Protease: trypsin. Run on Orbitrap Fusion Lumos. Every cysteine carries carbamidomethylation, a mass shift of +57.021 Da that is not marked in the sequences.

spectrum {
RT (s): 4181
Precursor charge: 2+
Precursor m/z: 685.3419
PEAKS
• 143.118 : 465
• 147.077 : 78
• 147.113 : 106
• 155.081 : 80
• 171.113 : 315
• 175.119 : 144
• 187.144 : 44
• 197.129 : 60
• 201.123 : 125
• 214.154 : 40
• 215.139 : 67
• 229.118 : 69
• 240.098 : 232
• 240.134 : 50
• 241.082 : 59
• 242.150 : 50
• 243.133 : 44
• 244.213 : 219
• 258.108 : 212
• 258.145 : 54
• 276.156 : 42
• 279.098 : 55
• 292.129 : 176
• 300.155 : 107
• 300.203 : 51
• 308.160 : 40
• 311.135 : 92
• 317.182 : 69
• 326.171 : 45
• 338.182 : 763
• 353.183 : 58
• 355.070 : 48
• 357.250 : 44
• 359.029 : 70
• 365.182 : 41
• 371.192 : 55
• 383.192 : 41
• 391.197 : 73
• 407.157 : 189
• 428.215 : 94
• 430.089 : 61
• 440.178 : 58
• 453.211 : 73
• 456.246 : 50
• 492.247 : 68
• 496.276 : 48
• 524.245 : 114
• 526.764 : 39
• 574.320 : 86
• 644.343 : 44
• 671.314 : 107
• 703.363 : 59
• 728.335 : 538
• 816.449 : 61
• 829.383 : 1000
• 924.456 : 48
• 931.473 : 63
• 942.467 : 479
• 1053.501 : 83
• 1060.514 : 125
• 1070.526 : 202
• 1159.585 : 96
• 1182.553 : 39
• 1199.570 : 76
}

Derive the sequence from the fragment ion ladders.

The neutral mass is 1368.669 Da for the 2+ precursor at m/z 685.3419.

y ions: C-terminus first, starting mass water plus a proton (19.018):
y1 175.119: +156.101 = R
y2 338.182: +163.063 = Y
y3 453.211: +115.029 = D
y4 524.245: +71.034 = A
y5 671.314: +147.069 = F
y6 728.335: +57.021 = G
y7 829.383: +101.048 = T
y8 942.467: +113.084 = L/I
y9 1070.526: +128.059 = Q
y10 1199.570: +129.044 = E
Delta (MH+ - last y): 170.11 = perhaps A + V, or G + L/I (order unknown)

b series read N-terminus first; origin at a proton (1.007):
b2 171.113: +170.106 = perhaps A + V, or G + L/I (order unknown)
b3 300.155: +129.042 = E
b4 428.215: +128.060 = Q

Sequence with mass gaps: {170.106}EQLTGFADYR. Leu and Ile weigh the same, so both are written L.

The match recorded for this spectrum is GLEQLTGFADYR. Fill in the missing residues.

- GL: calculated 170.106, observed 170.106
Peptide mass: 1368.667 Da (calculated).

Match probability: 0.99
Fragment ions:
- 175.119: y1 +R
- 338.182: y2 +Y
- 453.211: y3 +D
- 524.245: y4 +A
- 671.314: y5 +F
- 728.335: y6 +G
- 829.383: y7 +T
- 942.467: y8 +L
- 1070.526: y9 +Q
- 1199.570: y10 +E
- 171.113: b2 +GL
- 300.155: b3 +E
- 428.215: b4 +Q
- 924.456: y8-H2O
- 1053.501: y9-NH3
- 526.764: y9-H2O++
- 143.118: a2
- 187.144: int LT-CO
- 197.129: int LT-H2O
- 214.154: int QL-CO
- 215.139: int LT
- 240.098: int EQ-H2O
- 242.150: int QL
- 243.133: int LE
- 258.108: int EQ
- 279.098: int DY
- 353.183: int LEQ-H2O
- 371.192: int LEQ